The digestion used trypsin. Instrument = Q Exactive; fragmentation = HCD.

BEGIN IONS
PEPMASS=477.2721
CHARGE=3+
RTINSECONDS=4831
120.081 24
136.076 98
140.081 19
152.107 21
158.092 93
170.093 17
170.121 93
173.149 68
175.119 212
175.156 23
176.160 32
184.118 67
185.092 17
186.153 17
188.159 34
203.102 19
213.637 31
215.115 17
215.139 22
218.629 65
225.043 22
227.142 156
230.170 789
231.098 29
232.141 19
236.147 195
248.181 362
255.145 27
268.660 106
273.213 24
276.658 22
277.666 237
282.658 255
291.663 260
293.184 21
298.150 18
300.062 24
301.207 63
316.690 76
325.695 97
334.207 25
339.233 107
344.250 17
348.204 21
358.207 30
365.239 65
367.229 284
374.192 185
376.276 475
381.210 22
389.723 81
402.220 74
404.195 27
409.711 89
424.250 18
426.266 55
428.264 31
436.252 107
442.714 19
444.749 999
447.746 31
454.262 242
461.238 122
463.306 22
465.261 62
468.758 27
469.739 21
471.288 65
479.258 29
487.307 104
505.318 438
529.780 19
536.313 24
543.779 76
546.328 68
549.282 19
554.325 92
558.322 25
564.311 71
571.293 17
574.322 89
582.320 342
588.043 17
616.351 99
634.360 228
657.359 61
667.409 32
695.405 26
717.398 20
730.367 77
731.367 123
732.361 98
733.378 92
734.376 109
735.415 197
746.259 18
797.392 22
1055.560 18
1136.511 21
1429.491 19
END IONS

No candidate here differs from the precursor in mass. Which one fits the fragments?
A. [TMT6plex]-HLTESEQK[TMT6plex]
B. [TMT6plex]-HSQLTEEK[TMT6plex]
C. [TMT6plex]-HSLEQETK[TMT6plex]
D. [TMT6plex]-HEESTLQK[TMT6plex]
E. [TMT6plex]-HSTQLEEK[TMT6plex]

Choice B ([TMT6plex]-HSQLTEEK[TMT6plex]).

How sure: 0.99
Explained peaks: 184.118 (b1^2) | 218.629 (b2-H2O^2) | 230.170 (tag ion) | 282.658 (b3-H2O^2) | 291.663 (b3^2) | 339.233 (a1) | 348.204 (b4^2) | 367.229 (b1) | 376.276 (y1) | 389.723 (b5-H2O^2) | 426.266 (a2) | 436.252 (b2-H2O) | 454.262 (b2) | 487.307 (y2-H2O) | 505.318 (y2) | 554.325 (a3) | 564.311 (b3-H2O) | 582.320 (b3) | 616.351 (y3-H2O) | 634.360 (y3) | 667.409 (a4) | 695.405 (b4) | 717.398 (y4-H2O) | 735.415 (y4)